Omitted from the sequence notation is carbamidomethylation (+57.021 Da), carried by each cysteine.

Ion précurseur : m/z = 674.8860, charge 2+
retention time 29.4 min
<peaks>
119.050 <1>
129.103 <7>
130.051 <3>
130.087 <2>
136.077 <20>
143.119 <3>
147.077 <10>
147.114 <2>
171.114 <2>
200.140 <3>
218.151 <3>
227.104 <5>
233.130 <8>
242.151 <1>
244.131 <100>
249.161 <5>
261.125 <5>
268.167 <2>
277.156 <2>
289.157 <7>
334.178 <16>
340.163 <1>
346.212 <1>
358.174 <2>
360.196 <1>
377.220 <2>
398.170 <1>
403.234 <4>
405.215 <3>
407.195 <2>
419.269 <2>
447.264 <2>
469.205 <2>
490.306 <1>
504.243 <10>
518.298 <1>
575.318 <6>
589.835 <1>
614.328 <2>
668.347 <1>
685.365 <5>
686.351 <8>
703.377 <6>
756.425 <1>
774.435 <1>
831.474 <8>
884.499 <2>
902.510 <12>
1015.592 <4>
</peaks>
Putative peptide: GLYIAKQATGGAAK
Match probability: 99%
Close rivals: none in contention
Modifications: none; Calculated mass: 1347.7510 Da; Matched intensity: 41%; Cleavages seen: 10 of 13; Taxon: Homo sapiens; Stretches of unproven order: G1-L2, A8-T9, G11-A12
Ion assignments: 136.08 imm(Y), 334.18 b3, 902.51 y10, 831.47 y9, 686.35 y8-NH3, 129.10 y1-H2O, 703.38 y8, 575.32 y7, 685.37 y8-H2O, 403.23 y5, 1015.59 y11, 200.14 y2-H2O, 143.12 a2, 218.15 y2, 147.11 y1, 130.09 y1-NH3, 447.26 b4, 358.17 int QATG, 171.11 b2, 419.27 a4, 884.50 y10-H2O, 518.30 b5, 490.31 a5, 589.84 y12²⁺, 346.21 y4

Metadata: Sample source (organism): Homo sapiens. The proteins had been digested by trypsin. The method of fragmentation was HCD.